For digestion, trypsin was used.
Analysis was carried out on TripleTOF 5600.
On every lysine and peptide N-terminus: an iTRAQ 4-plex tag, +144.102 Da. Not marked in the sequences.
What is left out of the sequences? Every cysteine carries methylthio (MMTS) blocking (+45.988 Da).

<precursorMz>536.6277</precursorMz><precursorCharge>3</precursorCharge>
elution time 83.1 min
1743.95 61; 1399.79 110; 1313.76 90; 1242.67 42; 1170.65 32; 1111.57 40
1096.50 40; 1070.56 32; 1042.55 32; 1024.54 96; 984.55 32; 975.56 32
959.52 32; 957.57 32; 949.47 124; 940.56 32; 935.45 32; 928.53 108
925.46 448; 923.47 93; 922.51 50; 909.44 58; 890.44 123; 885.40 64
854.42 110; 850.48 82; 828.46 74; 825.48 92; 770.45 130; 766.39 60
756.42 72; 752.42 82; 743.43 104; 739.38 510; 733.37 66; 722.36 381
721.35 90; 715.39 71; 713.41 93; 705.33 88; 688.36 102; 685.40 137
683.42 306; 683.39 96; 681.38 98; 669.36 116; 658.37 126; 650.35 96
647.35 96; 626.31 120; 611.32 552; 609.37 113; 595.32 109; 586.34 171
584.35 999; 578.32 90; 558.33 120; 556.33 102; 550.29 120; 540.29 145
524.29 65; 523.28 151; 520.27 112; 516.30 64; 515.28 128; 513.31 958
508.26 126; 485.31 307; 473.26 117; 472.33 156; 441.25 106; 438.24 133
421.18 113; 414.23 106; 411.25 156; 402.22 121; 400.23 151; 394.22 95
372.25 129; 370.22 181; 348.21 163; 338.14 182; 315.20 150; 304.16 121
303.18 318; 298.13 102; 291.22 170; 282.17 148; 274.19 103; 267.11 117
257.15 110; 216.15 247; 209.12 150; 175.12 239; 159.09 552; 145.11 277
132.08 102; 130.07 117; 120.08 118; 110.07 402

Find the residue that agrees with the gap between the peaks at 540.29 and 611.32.
The separation is 71.03, consistent with alanine (A) at residue mass 71.04.

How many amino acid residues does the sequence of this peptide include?
Residues: 13.

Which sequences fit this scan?
ASPLAVWQAEHVR
Assignment confidence: near certain
Could also be: n/a

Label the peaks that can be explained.
175.12 is y1 | 274.19 is y2 | 411.25 is y3 | 540.29 is y4 | 611.32 is y5 | 739.38 is y6 | 925.46 is y7 | 1024.54 is y8 | 303.18 is b2 | 400.23 is b3 | 513.31 is b4 | 584.35 is b5 | 683.42 is b6 | 394.22 is y3-NH3 | 722.36 is y6-NH3 | 688.36 is y12-NH3^2 | 267.11 is internal EH | 338.14 is internal AEH | 110.07 is Imm-H | 159.09 is Imm-W

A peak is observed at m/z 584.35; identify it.
Assignment for m/z 584.35: b5, i.e. the first 5 residues (ASPLA), charge 1+.

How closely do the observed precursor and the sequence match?
The deviation from the calculated m/z of 536.6307 is -5.5 ppm.

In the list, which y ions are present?
y1, y2, y3, y4, y5, y6, y7 and y8.